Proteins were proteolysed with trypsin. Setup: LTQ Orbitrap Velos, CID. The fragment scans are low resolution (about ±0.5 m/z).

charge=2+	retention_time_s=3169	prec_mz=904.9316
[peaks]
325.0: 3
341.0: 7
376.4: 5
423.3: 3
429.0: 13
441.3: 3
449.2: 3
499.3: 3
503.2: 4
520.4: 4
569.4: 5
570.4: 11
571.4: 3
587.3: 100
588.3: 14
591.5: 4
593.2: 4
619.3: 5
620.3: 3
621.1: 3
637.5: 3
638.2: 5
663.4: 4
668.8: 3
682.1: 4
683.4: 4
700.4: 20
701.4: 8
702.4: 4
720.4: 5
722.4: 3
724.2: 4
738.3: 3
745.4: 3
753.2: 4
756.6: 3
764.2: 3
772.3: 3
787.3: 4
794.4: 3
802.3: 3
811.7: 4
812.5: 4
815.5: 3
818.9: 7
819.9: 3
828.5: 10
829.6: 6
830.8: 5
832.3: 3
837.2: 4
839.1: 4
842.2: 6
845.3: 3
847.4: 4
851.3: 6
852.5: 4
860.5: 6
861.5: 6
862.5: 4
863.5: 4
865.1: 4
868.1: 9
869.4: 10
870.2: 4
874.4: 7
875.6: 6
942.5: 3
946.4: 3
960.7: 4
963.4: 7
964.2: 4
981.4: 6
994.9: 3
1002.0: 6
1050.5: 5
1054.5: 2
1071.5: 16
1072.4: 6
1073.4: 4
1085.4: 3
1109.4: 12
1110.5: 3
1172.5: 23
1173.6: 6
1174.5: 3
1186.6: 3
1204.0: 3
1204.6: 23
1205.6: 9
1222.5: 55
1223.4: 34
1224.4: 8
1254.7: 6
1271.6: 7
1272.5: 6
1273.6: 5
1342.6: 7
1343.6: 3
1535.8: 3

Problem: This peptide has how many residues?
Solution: 15 amino acid residues.

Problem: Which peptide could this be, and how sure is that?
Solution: ATFFAVTY[Phospho]QIPNTQK (prob. 99%)

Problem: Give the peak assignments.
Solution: b4-H2O 449.2 | y5-NH3 570.4 | y5-NH3 M+1 571.4 | y5 587.3 | y5 M+1 588.3 | b6-H2O 619.3 | y6-NH3 683.4 | y6 700.4 | y6 M+1 701.4 | b7-H2O 720.4 | b7 738.3 | y7 828.5 | y7 M+1 829.6 | y14^2+ 869.4 | b8-H2O 963.4 | b8-H2O M+1 964.2 | b8 981.4 | y8 1071.5 | y8 M+1 1072.4 | b9 1109.4 | b9 M+1 1110.5 | y9 1172.5 | y9 M+1 1173.6 | b10-H2O 1204.6 | b10-H2O M+1 1205.6 | b10 1222.5 | b10 M+1 1223.4 | y10 1271.6 | y10 M+1 1272.5 | y11 1342.6 | y11 M+1 1343.6

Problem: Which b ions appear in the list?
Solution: b7, b8, b9 and b10.

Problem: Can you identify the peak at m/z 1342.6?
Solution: mz=1342.6; ion=y11; description=the last 11 residues (AVTYQIPNTQK), charge 1+

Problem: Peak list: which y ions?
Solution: y5, y6, y7, y8, y9, y10, y11 and y14.